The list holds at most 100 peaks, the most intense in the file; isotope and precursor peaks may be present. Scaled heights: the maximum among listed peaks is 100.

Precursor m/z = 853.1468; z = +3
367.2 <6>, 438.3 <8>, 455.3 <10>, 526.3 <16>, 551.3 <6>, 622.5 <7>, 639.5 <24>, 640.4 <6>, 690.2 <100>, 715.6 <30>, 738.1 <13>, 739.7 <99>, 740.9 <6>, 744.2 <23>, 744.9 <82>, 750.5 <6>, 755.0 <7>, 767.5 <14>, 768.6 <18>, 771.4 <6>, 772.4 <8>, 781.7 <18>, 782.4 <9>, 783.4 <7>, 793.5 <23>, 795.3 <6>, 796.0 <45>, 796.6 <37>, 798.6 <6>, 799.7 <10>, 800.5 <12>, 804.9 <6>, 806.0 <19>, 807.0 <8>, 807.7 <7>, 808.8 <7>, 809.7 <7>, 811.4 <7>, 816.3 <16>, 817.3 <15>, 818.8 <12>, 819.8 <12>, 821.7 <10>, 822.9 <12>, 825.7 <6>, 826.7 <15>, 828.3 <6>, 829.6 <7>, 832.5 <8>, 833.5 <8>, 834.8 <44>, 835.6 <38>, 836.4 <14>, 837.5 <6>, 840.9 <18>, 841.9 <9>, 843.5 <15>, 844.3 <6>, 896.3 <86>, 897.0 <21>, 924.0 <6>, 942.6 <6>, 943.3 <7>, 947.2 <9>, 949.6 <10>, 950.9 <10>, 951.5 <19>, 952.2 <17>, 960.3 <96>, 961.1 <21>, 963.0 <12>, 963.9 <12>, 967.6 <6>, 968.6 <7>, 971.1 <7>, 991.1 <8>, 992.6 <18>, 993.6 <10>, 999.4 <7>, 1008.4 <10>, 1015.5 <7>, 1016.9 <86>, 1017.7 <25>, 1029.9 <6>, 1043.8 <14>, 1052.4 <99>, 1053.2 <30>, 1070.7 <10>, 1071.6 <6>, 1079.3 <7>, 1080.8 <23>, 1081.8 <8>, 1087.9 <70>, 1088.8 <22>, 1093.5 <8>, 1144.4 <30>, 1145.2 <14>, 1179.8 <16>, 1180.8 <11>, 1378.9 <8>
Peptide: AAQLAALQSLLVPVALQQHAGASSGR
Chance of being right: 90%
Formula: C111H189N35O34
Precursor error: +1.9 ppm
Intensity explained: 47%
Bond coverage: 10 of 25
Order taken from the database: S9-L10, P13-R26
Peak labels:
367.2,b4-NH3
438.3,b5-NH3
455.3,b5
526.3,b6
639.5,b7
640.4,b7 13C
690.2,y14(2+)
739.7,y15(2+)
750.5,b8-NH3
767.5,b8
796.0,y16(2+)
806.0,y24(3+)
896.3,y18(2+)
949.6,b10-H2O
960.3,y19(2+)
967.6,b10
1016.9,y20(2+)
1052.4,y21(2+)
1080.8,b11
1081.8,b11 13C
1087.9,y22(2+)
1093.5,y11-H2O
1144.4,y23(2+)
1179.8,b12
1180.8,b12 13C
1378.9,y14

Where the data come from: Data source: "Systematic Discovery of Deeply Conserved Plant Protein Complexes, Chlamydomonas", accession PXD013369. Origin (species): Chlamydomonas reinhardtii. Experimental condition: run type: fraction series; strain: UTEX 2337 (cell wall-less); material: whole cells; extract: nuclear extract (CelLytic PN kit); method: size exclusion fractionation (BioSep-SEC-s4000), Orbitrap Fusion; fraction: 27. Cleavage enzyme: trypsin. Fragments were measured at unit resolution, so match them within 0.5 m/z.